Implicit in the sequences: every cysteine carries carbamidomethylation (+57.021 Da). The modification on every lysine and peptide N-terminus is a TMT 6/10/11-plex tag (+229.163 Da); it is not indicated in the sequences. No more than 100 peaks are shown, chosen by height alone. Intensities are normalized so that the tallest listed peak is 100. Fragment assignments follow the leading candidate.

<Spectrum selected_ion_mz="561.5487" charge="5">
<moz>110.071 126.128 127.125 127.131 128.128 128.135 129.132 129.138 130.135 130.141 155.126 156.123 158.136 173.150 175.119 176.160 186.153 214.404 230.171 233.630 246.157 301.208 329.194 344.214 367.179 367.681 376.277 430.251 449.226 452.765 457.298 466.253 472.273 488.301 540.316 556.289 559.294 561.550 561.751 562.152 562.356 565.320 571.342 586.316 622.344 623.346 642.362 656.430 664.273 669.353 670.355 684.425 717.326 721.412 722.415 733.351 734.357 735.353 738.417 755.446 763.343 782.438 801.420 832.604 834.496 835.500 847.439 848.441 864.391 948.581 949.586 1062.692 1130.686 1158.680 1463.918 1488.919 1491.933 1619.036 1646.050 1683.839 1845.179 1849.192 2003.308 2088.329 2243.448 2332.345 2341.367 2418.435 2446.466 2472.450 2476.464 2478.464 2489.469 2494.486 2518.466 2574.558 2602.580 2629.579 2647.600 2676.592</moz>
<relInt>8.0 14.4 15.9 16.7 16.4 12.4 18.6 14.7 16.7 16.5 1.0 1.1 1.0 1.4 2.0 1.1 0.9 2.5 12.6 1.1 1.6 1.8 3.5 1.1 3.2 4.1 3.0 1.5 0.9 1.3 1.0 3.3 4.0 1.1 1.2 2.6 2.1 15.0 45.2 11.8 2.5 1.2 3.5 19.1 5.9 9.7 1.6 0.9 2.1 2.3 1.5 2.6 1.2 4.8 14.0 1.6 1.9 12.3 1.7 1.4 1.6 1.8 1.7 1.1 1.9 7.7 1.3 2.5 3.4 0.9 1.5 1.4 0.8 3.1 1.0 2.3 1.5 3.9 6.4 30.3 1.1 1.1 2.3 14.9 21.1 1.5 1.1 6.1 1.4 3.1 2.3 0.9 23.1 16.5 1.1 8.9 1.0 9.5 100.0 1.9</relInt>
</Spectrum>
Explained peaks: 376.277 = y1, 832.604 = y3, 1062.692 = y5, 1646.050 = y8, 2003.308 = y9, 301.208 = b1, 430.251 = b2, 559.294 = b3, 801.420 = b5, 1158.680 = b6, 1130.686 = a6, 561.550 = p^5+, 230.171 = whole tag, 126.128 = reporter, 127.125 = reporter, 127.131 = reporter, 128.128 = reporter, 128.135 = reporter, 129.132 = reporter, 129.138 = reporter, 130.135 = reporter, 130.141 = reporter, 561.751 = p^5+ isotope
Hits: {"AEELEKPKETEKVK": "good, 90%"}
Modifications: only the fixed ones
Elemental formula: C112[13C]20H224N23[15N]5O36
Calculated monoisotopic mass: 2802.7081 Da
Intensity explained: 36%
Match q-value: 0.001
Source protein: Craniofacial development protein 1 (CFDP1, Q9UEE9)
Neutral mass: 2802.707 Da
Stretches of unproven order: L4-E5, P7-E9, T10-E11, K12-V13

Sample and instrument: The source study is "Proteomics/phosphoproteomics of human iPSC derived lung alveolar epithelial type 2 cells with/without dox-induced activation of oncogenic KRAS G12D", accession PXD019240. Sample source (organism): Homo sapiens. Recorded for this sample: strain: iPSC line with NKX2-1 GFP and SFTPC tdTomato reporters; material: iPSC-derived alveolar epithelial type 2 cells; genotype: doxycycline-inducible KRAS G12D in AAVS1; extract: whole proteome; tmt mix: doxycycline vs vehicle. Digestion: trypsin. Source instrument: Q Exactive HF-X. Peaks come from MaxQuant's processed lists, in which most multiply charged fragments are given as 1+.